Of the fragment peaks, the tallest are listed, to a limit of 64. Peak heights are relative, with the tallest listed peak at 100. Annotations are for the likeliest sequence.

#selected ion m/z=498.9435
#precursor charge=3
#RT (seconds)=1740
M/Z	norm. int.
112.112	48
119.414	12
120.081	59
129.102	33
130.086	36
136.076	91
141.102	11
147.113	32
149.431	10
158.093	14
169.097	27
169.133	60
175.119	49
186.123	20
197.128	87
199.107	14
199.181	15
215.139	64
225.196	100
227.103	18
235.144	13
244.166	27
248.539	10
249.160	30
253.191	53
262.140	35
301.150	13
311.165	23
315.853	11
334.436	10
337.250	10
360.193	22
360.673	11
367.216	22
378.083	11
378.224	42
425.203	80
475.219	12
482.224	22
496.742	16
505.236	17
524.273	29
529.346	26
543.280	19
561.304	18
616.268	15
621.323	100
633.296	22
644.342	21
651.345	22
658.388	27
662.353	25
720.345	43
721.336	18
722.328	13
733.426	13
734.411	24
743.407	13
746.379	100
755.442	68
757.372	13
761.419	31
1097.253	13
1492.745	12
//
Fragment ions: y(5) 621.323 | immonium Y 136.076 | y(3) 425.203 | immonium F 120.081 | y(1)-NH3 130.086 | y(2) 262.140 | y(1)-H2O 129.102 | y(1) 147.113 | b(6) 761.419 | y(4) 524.273 | b(5) 662.353 | y(6) 734.411 | y(5)²⁺ 311.165 | internal PVY 360.193 | b(5)-H2O 644.342 | b(4) 561.304 | a(6) 733.426 | b(6)-H2O 743.407 | internal PVYD 475.219
Call: (cam)-FLKDTVLPVYDK [30%]; else FLKD(cam)TVLPVYDK [20%]; else FLK(cam)DTVLPVYDK [20%]

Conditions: Digestion of the proteins employed trypsin. These spectra were measured on Q Exactive.